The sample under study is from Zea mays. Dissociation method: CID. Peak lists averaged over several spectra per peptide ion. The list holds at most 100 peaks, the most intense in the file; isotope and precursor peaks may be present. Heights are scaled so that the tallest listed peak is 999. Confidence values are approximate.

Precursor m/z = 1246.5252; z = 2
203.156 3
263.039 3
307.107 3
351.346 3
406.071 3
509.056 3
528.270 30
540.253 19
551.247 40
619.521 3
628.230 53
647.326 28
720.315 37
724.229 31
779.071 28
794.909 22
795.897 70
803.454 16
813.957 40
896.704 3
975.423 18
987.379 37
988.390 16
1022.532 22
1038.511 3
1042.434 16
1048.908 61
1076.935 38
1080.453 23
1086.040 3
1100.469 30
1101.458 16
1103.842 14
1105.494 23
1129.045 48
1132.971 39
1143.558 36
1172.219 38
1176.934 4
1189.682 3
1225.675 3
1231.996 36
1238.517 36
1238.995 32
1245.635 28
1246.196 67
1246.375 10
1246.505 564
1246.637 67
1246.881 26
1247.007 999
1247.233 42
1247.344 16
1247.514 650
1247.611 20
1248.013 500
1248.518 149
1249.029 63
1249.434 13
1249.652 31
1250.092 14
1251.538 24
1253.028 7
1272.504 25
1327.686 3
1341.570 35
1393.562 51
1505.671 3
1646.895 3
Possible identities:
- LDIGGADDDDIGDDEDDVVESANK	60%
Ions assigned: 647.33 -> y6; 1105.49 -> y10; 1505.67 -> y14; 987.38 -> b10; 1100.47 -> b11; 1272.50 -> b13; 1246.51 -> p++; 988.39 -> b10 isotope; 1101.46 -> b11 isotope; 1247.01 -> p++ isotope; 1247.51 -> p++ 2nd isotope; 1248.01 -> p++ 3rd isotope